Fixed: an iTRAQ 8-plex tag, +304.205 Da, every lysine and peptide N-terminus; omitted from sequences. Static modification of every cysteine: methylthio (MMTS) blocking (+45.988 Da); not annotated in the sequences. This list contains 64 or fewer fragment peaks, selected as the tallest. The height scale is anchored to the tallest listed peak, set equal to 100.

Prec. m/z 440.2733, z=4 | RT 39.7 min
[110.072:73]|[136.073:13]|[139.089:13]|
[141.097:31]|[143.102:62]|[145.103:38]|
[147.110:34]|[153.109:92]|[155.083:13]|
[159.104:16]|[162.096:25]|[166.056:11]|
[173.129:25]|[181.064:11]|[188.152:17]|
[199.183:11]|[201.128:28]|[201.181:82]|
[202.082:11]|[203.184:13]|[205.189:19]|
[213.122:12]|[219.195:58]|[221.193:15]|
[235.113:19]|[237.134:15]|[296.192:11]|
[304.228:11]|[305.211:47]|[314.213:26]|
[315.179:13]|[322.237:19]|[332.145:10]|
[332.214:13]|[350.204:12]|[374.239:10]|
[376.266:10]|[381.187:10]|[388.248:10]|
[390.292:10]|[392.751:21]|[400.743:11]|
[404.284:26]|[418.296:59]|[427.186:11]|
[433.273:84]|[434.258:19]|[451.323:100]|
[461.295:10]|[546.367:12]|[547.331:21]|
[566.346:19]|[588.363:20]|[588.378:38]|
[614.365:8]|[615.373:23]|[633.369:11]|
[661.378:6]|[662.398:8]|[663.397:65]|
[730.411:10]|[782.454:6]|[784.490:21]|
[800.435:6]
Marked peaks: immonium H 110.072 | tag ion 305.211 | y_4^2 392.751 | b_1 418.296 | y_1 451.323 | b_2 547.331 | y_2 588.378 | b_3 661.378 | b_4-H2O 730.411 | y_4 784.490
Assignment: LENSIIPVHK
Reliability: 99%
Modified residues: only the fixed ones
Chemical formula: C66[13C]14H136N20[15N]2O21
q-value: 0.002

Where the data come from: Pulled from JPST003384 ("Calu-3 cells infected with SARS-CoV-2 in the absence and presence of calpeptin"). The sample was sourced from Homo sapiens. Digestion of the proteins employed trypsin. MS used: TripleTOF 5600.